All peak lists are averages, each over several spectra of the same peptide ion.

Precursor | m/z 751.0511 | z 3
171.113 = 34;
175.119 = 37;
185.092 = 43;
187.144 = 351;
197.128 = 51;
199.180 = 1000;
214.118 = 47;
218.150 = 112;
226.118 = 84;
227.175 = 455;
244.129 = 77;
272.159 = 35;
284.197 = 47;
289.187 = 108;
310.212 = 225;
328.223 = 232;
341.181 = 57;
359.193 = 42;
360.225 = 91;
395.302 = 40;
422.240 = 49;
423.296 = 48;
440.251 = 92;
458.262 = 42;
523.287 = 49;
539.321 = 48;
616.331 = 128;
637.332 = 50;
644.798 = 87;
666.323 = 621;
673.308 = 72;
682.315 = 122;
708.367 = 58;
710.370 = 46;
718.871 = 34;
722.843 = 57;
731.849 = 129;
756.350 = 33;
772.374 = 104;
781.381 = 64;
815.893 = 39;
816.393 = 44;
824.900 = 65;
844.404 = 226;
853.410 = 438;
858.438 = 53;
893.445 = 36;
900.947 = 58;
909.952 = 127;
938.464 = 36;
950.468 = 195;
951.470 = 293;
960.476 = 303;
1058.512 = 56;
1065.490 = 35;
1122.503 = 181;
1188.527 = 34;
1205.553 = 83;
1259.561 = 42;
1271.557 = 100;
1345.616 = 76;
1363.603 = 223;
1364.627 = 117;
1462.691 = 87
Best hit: IITIGSVVGT(+42.01)M(+15.99)GNGGQANYAAAK
Certainty: 0.90
Mods: acetylation on T10 and oxidation on M11
Calculated mass: 2250.1314 Da
Bonds covered: 10 of 22
Protein's organism: Escherichia coli
Order not fixed by the main ion series: I4-N13, G15-Q16, A22-K23
Annotated peaks:
- 199.180: a_2
- 214.118: internal-AAA
- 218.150: y_2
- 226.118: internal-GSV-H2O
- 227.175: b_2
- 244.129: internal-GSV
- 272.159: y_3-NH3
- 289.187: y_3
- 310.212: b_3-H2O
- 328.223: b_3
- 359.193: internal-TIGS
- 360.225: y_4
- 423.296: b_4-H2O
- 523.287: y_5
- 637.332: y_6
- 708.367: y_7
- 893.445: y_9
- 950.468: y_10

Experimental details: This one is from Escherichia coli. Spectra were acquired by HCD fragmentation.